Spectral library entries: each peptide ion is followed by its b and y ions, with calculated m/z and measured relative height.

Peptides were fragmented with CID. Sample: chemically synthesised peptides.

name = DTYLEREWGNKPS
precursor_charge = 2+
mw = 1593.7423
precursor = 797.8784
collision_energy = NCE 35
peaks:
331.198: 7 "y3"
380.145: 7 "b3"
409.196: 1 "y7++"
445.241: 2 "y4"
454.211: 1 "b7++"
487.246: 4 "y8++"
493.229: 4 "b4"
502.262: 10 "y5"
547.251: 1 "b8++"
551.767: 1 "y9++"
575.762: 2 "b9++"
608.309: 6 "y10++"
622.272: 5 "b5"
632.783: 1 "b10++"
688.341: 46 "y6"
689.841: 14 "y11++"
696.831: 7 "b11++"
740.365: 100 "y12++"
745.357: 45 "b12++"
778.373: 16 "b6"
817.384: 2 "y7"
907.416: 51 "b7"
973.485: 17 "y8"
1093.495: 78 "b8"
1102.528: 10 "y9"
1150.516: 27 "b9"
1215.612: 5 "y10"
1264.559: 62 "b10"
1378.675: 1 "y11"
1392.654: 62 "b11"
1479.723: 1 "y12"

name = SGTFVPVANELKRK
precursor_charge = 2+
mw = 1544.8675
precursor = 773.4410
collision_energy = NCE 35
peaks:
246.108: 1 "b3"
303.214: 1 "y2"
393.177: 5 "b4"
431.309: 1 "y3"
479.296: 1 "y8++"
492.245: 7 "b5"
527.822: 18 "y9++"
544.393: 2 "y4"
577.356: 6 "y10++"
589.298: 1 "b6"
622.338: 1 "b12++"
650.890: 4 "y11++"
673.436: 2 "y5"
688.366: 1 "b7"
700.388: 7 "b13++"
701.414: 4 "y12++"
759.404: 1 "b8"
787.478: 3 "y6"
858.516: 6 "y7"
873.446: 1 "b9"
957.584: 3 "y8"
1002.489: 1 "b10"
1054.637: 100 "y9"
1115.573: 1 "b11"
1153.705: 5 "y10"
1243.668: 1 "b12"
1300.774: 1 "y11"
1399.769: 2 "b13"
1401.821: 1 "y12"

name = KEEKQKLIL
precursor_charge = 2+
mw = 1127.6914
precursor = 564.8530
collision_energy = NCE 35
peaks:
245.186: 4 "y2"
258.145: 1 "b2"
358.270: 1 "y3"
386.222: 3 "b6++"
387.187: 2 "b3"
436.284: 1 "y7++"
442.764: 9 "b7++"
486.365: 3 "y4"
499.306: 100 "b8++"
500.806: 5 "y8++"
515.282: 4 "b4"
614.424: 1 "y5"
643.341: 2 "b5"
742.519: 3 "y6"
771.436: 6 "b6"
871.561: 5 "y7"
884.520: 7 "b7"
997.604: 1 "b8"
1000.604: 6 "y8"

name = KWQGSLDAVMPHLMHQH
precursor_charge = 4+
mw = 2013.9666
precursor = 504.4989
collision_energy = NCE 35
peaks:
142.571: 1 "y2++"
156.077: 8 "y1"
158.094: 1 "b2++"
211.101: 1 "y3++"
222.124: 1 "b3++"
222.444: 1 "y5+++"
268.131: 1 "y6+++"
276.621: 2 "y4++"
284.135: 1 "y2"
294.150: 3 "b5++"
300.482: 2 "y7+++"
315.182: 3 "b2"
333.163: 2 "y5++"
344.162: 4 "y8+++"
350.692: 6 "b6++"
377.185: 6 "y9+++"
400.864: 10 "y10+++"
401.693: 15 "y6++"
408.206: 14 "b7++"
421.194: 4 "y3"
439.206: 43 "y11+++"
443.240: 21 "b3"
443.725: 21 "b8++"
450.219: 35 "y7++"
488.587: 7 "b13+++"
500.262: 1 "b4"
505.911: 1 "y13+++"
515.739: 50 "y8++"
524.919: 1 "y14+++"
532.267: 4 "b14+++"
552.235: 8 "y4"
558.779: 3 "b10++"
565.273: 63 "y9++"
567.605: 9 "y15+++"
577.953: 3 "b15+++"
587.294: 19 "b5"
600.792: 45 "y10++"
607.305: 2 "b11++"
620.640: 8 "b16+++"
629.631: 7 "y16+++"
658.305: 100 "y11++"
665.319: 4 "y5"
675.835: 1 "b12++"
700.378: 16 "b6"
714.847: 6 "y12++"
732.377: 1 "b13++"
758.363: 2 "y13++"
802.378: 2 "y6"
815.405: 6 "b7"
866.427: 1 "b15++"
886.442: 4 "b8"
899.430: 1 "y7"
930.456: 1 "b16++"
985.510: 1 "b9"
1030.471: 1 "y8"
1116.551: 1 "b10"
1200.577: 1 "y10"
1213.603: 1 "b11"

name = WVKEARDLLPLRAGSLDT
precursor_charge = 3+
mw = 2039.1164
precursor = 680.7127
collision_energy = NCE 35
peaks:
235.092: 2 "y2"
272.150: 1 "b4++"
286.155: 5 "b2"
348.177: 1 "y3"
360.188: 1 "y7++"
385.719: 1 "b6++"
414.250: 4 "b3"
435.209: 1 "y4"
443.233: 6 "b7++"
465.256: 16 "y9++"
492.230: 3 "y5"
499.775: 7 "b8++"
521.798: 1 "y10++"
543.293: 12 "b4"
556.317: 41 "b9++"
563.267: 1 "y6"
578.340: 1 "y11++"
604.843: 2 "b10++"
614.330: 1 "b5"
661.385: 2 "b11++"
719.368: 3 "y7"
739.436: 3 "b12++"
749.423: 23 "y14++"
770.431: 1 "b6"
774.954: 2 "b13++"
803.465: 4 "b14++"
813.944: 23 "y15++"
832.452: 2 "y8"
846.981: 9 "b15++"
877.992: 100 "y16++"
885.458: 2 "b7"
903.523: 30 "b16++"
927.526: 16 "y17++"
929.505: 58 "y9"
961.036: 56 "b17++"
998.542: 3 "b8"
1042.589: 4 "y10"
1111.626: 14 "b9"
1155.673: 2 "y11"
1208.679: 1 "b10"
1270.700: 1 "y12"

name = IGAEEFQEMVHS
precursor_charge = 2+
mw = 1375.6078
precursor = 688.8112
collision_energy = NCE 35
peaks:
242.150: 6 "b3"
243.109: 19 "y2"
342.177: 10 "y3"
365.663: 1 "y6++"
371.193: 13 "b4"
439.197: 1 "y7++"
473.218: 43 "y4"
500.235: 18 "b5"
503.719: 1 "y8++"
568.240: 3 "y9++"
602.260: 54 "y5"
603.758: 20 "y10++"
632.269: 6 "y11++"
636.290: 66 "b11++"
647.304: 18 "b6"
730.319: 47 "y6"
775.362: 20 "b7"
877.387: 100 "y7"
904.405: 24 "b8"
1006.430: 65 "y8"
1035.445: 20 "b9"
1134.514: 33 "b10"
1135.472: 34 "y9"
1206.510: 10 "y10"
1263.531: 19 "y11"